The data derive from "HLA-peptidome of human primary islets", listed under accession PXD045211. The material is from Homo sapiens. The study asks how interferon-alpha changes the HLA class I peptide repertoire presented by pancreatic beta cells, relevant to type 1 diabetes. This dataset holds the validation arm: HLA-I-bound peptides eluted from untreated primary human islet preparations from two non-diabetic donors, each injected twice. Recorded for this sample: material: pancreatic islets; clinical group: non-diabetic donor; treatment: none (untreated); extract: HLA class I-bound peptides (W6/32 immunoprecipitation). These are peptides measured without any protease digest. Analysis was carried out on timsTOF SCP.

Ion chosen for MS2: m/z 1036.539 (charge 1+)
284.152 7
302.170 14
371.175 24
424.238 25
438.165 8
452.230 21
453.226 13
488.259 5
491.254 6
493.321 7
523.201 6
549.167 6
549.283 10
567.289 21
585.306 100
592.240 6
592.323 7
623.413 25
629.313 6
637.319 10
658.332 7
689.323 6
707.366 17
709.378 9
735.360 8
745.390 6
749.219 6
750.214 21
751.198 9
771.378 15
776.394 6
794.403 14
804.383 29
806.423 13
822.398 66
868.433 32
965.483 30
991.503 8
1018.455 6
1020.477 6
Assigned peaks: 302.170: y3, 488.259: y4, 585.306: y5, 771.378: y6, 868.433: y7, 965.483: y8, 452.230: b4, 549.283: b5, 735.360: b6, 822.398: b7, 567.289: y5-H2O, 804.383: b7-H2O, 424.238: a4, 707.366: a6, 794.403: a7, 371.175: int. PWS, 453.226: b4 M+1
Interpretation: APPWPWSPV - 99%
Molecular formula: C53H69N11O11
Monoisotopic mass: 1035.5178 Da
Protein: Protein CNPPD1 (CNPPD1, Q9BV87)
Observed mass: 1035.532 Da
Order taken from the database: P8-V9